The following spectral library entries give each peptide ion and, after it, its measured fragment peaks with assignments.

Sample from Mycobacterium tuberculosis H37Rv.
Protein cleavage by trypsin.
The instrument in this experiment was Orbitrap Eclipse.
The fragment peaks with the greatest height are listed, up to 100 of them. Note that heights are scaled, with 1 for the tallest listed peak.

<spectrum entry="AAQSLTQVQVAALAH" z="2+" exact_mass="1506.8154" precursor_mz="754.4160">
<mz_array>115.087 127.087 129.102 130.086 133.065 135.080 143.082 143.118 147.113 156.077 173.129 181.652 187.088 187.108 198.087 200.103 201.124 216.098 227.114 230.116 242.151 243.137 244.166 254.150 257.161 258.147 271.141 275.172 284.089 286.156 302.100 313.154 315.204 325.187 339.205 340.163 340.201 343.200 355.164 358.173 373.175 388.260 401.170 411.239 425.250 426.236 430.229 443.263 453.246 454.234 471.264 482.276 483.285 509.272 551.322 581.343 582.360 605.296 622.360 638.292 644.340 674.380 682.392 692.383 698.388 709.405 713.394 718.378 719.377 721.430 737.372 745.391 770.421 777.393 808.472 811.476 820.503 821.496 850.428 866.466 918.509 919.506 935.518 936.533 958.496 959.478 989.514 992.548 995.514 1022.493 1023.482 1030.521 1037.582 1108.596 1132.630 1136.573 1150.664 1182.625 1237.699 1246.684</mz_array>
<intensity_array>0.068 0.099 0.133 0.060 0.498 0.048 0.059 0.051 0.079 0.245 1.000 0.048 0.065 0.051 0.064 0.087 0.271 0.054 0.144 0.072 0.052 0.056 0.053 0.065 0.070 0.098 0.138 0.131 0.078 0.159 0.114 0.050 0.144 0.103 0.060 0.181 0.096 0.050 0.163 0.137 0.098 0.049 0.071 0.167 0.054 0.051 0.051 0.050 0.106 0.075 0.063 0.233 0.061 0.050 0.062 0.106 0.061 0.101 0.135 0.068 0.079 0.064 0.049 0.129 0.066 0.181 0.051 0.052 0.054 0.235 0.055 0.050 0.072 0.062 0.217 0.060 0.110 0.088 0.060 0.158 0.047 0.104 0.048 0.177 0.056 0.054 0.058 0.784 0.306 0.139 0.053 0.060 0.504 0.229 0.063 0.052 0.121 0.149 0.192 0.048</intensity_array>
<assignment>"a2" "" "" "" "" "" "b2" "" "" "y1" "" "" "" "" "" "" "" "" "y2" "" "int VAA" "" "" "" "" "" "b3" "" "" "" "" "" "" "int LTQ-H2O" "" "b4-H2O" "y3" "int LTQ" "" "b4" "" "" "" "y4" "" "" "" "a5" "b5-H2O" "b5-NH3" "b5" "y5" "" "" "" "y6" "" "" "" "" "" "y13-H2O++" "" "y7-NH3" "" "y7" "" "" "" "" "" "" "" "" "y8" "" "" "" "" "" "" "y9-NH3" "" "y9" "" "" "" "" "" "" "" "" "y10" "" "" "" "y11" "" "y12" ""</assignment>
</spectrum>
Confidence: near certain

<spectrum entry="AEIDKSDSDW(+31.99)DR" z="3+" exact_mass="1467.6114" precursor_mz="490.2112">
<mz_array>110.060 110.071 115.086 119.049 120.081 129.102 136.065 136.076 138.056 143.082 143.118 147.112 155.082 158.092 171.113 173.092 175.119 181.664 185.165 195.681 197.129 198.124 199.107 201.067 201.087 201.123 207.113 215.139 218.150 226.119 230.125 235.109 244.091 244.130 249.101 261.644 267.110 287.839 290.146 304.161 316.127 341.146 344.158 345.155 355.210 376.627 401.989 405.184 407.196 419.998 432.258 446.190 458.306 466.243 473.206 474.800 481.736 484.259 485.257 508.217 513.233 520.718 522.739 530.253 530.753 531.254 533.216 547.814 548.233 569.230 578.234 617.237 631.267 634.769 647.318 649.332 692.266 695.267 701.380 710.280 719.353 720.357 748.371 759.338 765.382 801.377 807.298 825.305 833.383 834.383 835.385 865.375 894.326 912.337 945.408 946.418 962.436 1060.506 1061.498 1155.463</mz_array>
<intensity_array>0.047 0.147 0.064 0.054 0.050 0.423 0.066 1.000 0.038 0.043 0.036 0.070 0.165 0.050 0.064 0.478 0.339 0.072 0.036 0.036 0.120 0.077 0.041 0.065 0.189 0.049 0.332 0.047 0.057 0.287 0.043 0.143 0.034 0.182 0.048 0.046 0.073 0.037 0.220 0.045 0.175 0.113 0.059 0.049 0.129 0.044 0.071 0.040 0.074 0.049 0.088 0.061 0.496 0.065 0.065 0.042 0.073 0.050 0.079 0.049 0.097 0.049 0.067 0.070 0.207 0.270 0.071 0.048 0.057 0.043 0.043 0.042 0.069 0.040 0.067 0.057 0.051 0.118 0.053 0.136 0.053 0.060 0.045 0.050 0.042 0.128 0.051 0.093 0.056 0.161 0.177 0.148 0.129 0.280 0.063 0.092 0.060 0.102 0.125 0.050</intensity_array>
<assignment>"" "" "" "" "" "" "" "" "" "" "" "" "" "y1-NH3" "" "a2" "y1" "" "" "" "" "" "" "" "b2" "" "" "" "" "" "" "" "" "" "" "" "" "" "y2" "" "" "" "" "" "" "" "" "" "" "" "" "int DKSD" "" "" "" "" "" "" "" "y3" "" "y8++" "" "" "" "" "" "" "" "y9-H2O++" "y9++" "" "" "y10++" "" "" "y5-H2O" "" "" "y5" "" "" "" "" "" "" "y6-H2O" "y6" "" "" "" "" "y7-H2O" "y7" "" "" "" "" "" "y9"</assignment>
</spectrum>
Confidence: very likely

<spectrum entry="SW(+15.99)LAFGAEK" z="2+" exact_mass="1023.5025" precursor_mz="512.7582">
<mz_array>110.071 119.049 120.081 129.065 129.102 130.065 130.086 133.064 136.075 142.087 143.119 147.113 157.076 157.133 169.133 171.113 173.128 175.087 175.119 181.662 183.149 185.129 187.143 191.116 197.127 201.066 201.086 205.098 211.144 215.140 217.095 227.081 240.134 242.151 244.109 245.092 255.077 255.107 258.109 258.145 262.119 269.129 271.071 272.102 273.087 276.133 276.157 283.143 288.098 288.171 290.114 290.150 303.177 313.188 316.165 319.176 327.180 328.184 343.680 347.190 350.152 377.182 385.188 389.219 403.198 404.214 405.176 432.218 439.726 448.224 458.310 460.240 469.238 474.234 476.216 480.282 481.266 502.263 533.275 551.283 561.297 579.289 587.283 589.295 595.304 615.276 622.320 632.299 635.322 708.388 709.404 714.342 717.397 735.403 742.355 831.400 855.417 895.456 936.470 937.460</mz_array>
<intensity_array>0.019 0.015 0.125 0.015 0.067 0.341 0.037 0.026 0.026 0.020 0.015 0.065 0.013 0.042 0.014 0.021 0.019 0.056 0.037 0.046 0.023 0.023 0.018 0.024 0.014 0.018 0.015 0.014 0.016 0.015 0.013 0.278 0.045 0.013 0.016 0.038 0.299 0.015 0.027 0.088 0.388 0.027 0.035 0.024 0.104 0.063 0.069 0.016 0.025 0.037 0.455 0.023 0.038 0.014 0.024 0.027 0.016 0.022 0.014 0.066 0.013 0.020 0.026 0.022 0.105 0.245 0.032 0.030 0.012 0.024 0.022 0.141 0.022 0.014 0.046 0.024 0.013 0.014 0.027 0.335 0.018 0.072 0.017 0.031 0.031 0.033 0.698 0.013 0.022 0.026 0.016 0.035 0.024 1.000 0.016 0.018 0.015 0.017 0.013 0.013</intensity_array>
<assignment>"" "" "F immonium" "int GA" "y1-H2O" "" "y1-NH3" "" "" "" "" "y1" "" "int LA-CO" "" "" "" "" "" "" "" "int LA" "" "" "" "" "int AE" "int FG" "" "" "" "" "" "" "" "" "" "" "int GAE" "y2-H2O" "a2" "" "" "b2-H2O" "" "int AFG" "y2" "" "" "int W(+15.99)L-CO" "b2" "" "" "" "int W(+15.99)L" "" "" "" "" "y3" "" "" "b3-H2O" "int LAFG" "b3" "y4" "int FGAE" "" "" "" "" "y8-H2O++" "y8++" "b4" "" "" "" "" "y5-H2O" "y5" "" "" "" "" "" "" "y6" "" "" "" "" "" "y7-H2O" "y7" "" "" "" "" "" ""</assignment>
</spectrum>
Confidence: very likely